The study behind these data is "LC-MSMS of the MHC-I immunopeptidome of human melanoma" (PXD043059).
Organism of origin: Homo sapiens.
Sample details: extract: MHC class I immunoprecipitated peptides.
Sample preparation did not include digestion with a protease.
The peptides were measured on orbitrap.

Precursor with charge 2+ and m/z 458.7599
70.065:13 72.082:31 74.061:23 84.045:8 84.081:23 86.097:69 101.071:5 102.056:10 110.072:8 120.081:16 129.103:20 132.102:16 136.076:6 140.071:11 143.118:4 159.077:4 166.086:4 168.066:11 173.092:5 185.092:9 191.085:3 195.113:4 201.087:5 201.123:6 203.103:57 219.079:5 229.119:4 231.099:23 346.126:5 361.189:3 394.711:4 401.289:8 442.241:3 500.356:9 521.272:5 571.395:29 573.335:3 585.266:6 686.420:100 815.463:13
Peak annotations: 132.102 (y(1) +I), 401.289 (y(3) +RL), 500.356 (y(4) +V), 571.395 (y(5) +A), 686.420 (y(6) +D), 815.463 (y(7) +E), 231.099 (b(2) +TE), 346.126 (b(3) +D), 74.061 (a(1)), 203.103 (a(2)), 442.241 (internal DAVR), 72.082 (imm(V)), 84.045 (imm(E-H2O)), 86.097 (imm(L/I)), 102.056 (imm(E))
Peptide candidates:
* TEDAVRLI [99%]
Modified residues: none
Monoisotopic mass: 915.5025 Da
Matched intensity: 69%
Bond coverage: 6 of 7
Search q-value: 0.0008
Organism: Homo sapiens
Observed mass: 915.505 Da